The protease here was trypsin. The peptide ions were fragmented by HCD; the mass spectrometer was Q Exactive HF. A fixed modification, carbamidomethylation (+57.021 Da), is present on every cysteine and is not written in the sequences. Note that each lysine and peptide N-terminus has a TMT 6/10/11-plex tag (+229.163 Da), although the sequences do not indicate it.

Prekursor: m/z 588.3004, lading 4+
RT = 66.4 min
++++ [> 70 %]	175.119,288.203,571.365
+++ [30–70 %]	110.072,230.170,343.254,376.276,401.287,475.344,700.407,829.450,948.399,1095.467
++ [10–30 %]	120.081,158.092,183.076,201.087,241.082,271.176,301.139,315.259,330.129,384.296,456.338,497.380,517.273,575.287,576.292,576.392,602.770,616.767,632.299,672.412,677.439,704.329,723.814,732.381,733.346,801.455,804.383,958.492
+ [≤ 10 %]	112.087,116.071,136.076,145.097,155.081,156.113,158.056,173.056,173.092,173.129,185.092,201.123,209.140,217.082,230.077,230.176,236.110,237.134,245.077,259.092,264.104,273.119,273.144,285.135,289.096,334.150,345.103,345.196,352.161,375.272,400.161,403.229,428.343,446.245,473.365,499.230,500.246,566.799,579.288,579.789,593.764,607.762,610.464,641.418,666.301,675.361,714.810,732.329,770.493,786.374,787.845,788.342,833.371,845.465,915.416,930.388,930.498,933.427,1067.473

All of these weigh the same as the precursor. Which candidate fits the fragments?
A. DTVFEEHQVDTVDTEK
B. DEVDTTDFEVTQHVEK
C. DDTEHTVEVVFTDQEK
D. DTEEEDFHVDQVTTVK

D, which is DTEEEDFHVDQVTTVK.

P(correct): 99%
Identified fragments: immonium H = 110.072, immonium F = 120.081, cleaved tag = 230.170, b1 = 345.196, int(HVD) = 352.161, y1 = 376.276, int(DFH) = 400.161, b2 = 446.245, y2 = 475.344, int(DFHV) = 499.230, b3 = 575.287, y3 = 576.392, b8-H2O(2+) = 607.762, b8(2+) = 616.767, b9(2+) = 666.301, y4 = 677.439, b4 = 704.329, b10-H2O(2+) = 714.810, b10(2+) = 723.814, b11(2+) = 787.845, b11(2+) M+1 = 788.342, b5 = 833.371, b6-H2O = 930.388, b6 = 948.399, a7 = 1067.473, b7 = 1095.467
Likely also present: LLDEEEATDNDLR, 3+, precursor 587.96. Ions: y1 = 175.119, y2 = 288.203, y3 = 403.229, b2 = 456.338, y4 = 517.273, b3 = 571.365, y5 = 632.299, b4 = 700.407, y6 = 733.346, y7 = 804.383, b5 = 829.450, y8 = 933.427, b6 = 958.492